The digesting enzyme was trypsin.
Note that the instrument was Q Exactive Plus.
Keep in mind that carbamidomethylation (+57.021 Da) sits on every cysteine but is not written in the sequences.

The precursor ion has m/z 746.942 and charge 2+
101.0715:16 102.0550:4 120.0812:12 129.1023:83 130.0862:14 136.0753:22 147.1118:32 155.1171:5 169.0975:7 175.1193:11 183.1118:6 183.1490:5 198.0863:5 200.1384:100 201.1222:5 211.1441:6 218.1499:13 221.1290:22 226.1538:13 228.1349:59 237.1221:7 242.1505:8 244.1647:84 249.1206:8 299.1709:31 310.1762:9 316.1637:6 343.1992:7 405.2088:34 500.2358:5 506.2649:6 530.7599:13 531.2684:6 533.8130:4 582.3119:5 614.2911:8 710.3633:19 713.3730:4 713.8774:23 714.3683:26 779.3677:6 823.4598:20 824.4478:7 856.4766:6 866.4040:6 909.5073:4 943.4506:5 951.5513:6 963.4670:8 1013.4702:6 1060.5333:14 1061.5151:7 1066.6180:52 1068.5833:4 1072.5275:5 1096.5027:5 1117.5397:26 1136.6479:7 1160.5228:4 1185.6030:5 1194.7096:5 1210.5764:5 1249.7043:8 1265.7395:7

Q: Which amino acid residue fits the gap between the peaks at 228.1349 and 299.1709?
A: The observed gap, 71.0360, agrees with the residue mass of alanine (A), 71.0371.

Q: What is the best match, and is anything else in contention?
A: NIAKPIIEEQIPK [almost certain, 99%]

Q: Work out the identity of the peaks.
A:
mz,ion
147.1118,y1
244.1647,y2
856.4766,y7
1066.6180,y9
533.8130,y9++
1194.7096,y10
1265.7395,y11
228.1349,b2
299.1709,b3
1136.6479,b10
1249.7043,b11
129.1023,y1-H2O
130.0862,y1-NH3
226.1538,y2-H2O
951.5513,y8-H2O
200.1384,a2
183.1490,int PI-CO
211.1441,int PI
242.1505,int QI
500.2358,int IEEQ
582.3119,int PIIEE
101.0715,immonium Q
102.0550,immonium E

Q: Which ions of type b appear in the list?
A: b2, b3, b10 and b11.